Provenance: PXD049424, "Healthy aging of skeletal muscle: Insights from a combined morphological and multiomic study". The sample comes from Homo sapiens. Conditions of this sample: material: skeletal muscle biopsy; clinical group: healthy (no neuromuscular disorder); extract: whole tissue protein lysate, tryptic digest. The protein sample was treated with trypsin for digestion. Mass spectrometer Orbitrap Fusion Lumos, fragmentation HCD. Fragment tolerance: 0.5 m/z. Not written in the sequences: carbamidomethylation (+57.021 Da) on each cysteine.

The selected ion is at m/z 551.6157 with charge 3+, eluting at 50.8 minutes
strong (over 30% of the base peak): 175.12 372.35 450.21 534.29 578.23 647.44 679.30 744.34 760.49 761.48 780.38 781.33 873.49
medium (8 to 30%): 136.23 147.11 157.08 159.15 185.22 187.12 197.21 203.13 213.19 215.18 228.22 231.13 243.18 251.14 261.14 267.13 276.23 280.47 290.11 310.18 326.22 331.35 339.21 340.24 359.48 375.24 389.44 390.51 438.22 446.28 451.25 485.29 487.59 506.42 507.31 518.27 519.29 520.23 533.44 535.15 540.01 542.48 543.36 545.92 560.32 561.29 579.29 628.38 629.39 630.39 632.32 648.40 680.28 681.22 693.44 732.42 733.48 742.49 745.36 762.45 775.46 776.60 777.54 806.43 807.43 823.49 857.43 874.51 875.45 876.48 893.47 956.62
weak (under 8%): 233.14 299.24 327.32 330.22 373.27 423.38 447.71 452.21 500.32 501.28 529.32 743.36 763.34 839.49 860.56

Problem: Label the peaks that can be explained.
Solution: y1 +R (175.12); y2 +D (290.11); y3 +C (450.21); y4 +Q (578.23); y5 +T (679.30); y6 +T (780.38); y7 +L (893.47); y7++ (447.71); b2 +KF (276.23); b4 +LE (518.27); b5 +E (647.44); b6 +L (760.49); b7 +L (873.49); b4-H2O (500.32); b4-NH3 (501.28); b9-H2O++ (529.32); y3 isotope (451.25); y4 isotope (579.29); b5 isotope (648.40); y5 isotope (680.28); b6 isotope (761.48); y6 isotope (781.33); b7 isotope (874.51)

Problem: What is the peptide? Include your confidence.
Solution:
1. KFLEELLTTQCDR (0.99)

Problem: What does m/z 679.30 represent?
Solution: It is y5 at m/z 679.30: the last 5 residues (TQCDR), charge 1+.

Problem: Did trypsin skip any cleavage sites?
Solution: n = 1; after K1.

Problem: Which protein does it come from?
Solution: Myosin regulatory light chain 11 (MYL11, Q96A32), residues 118 to 130.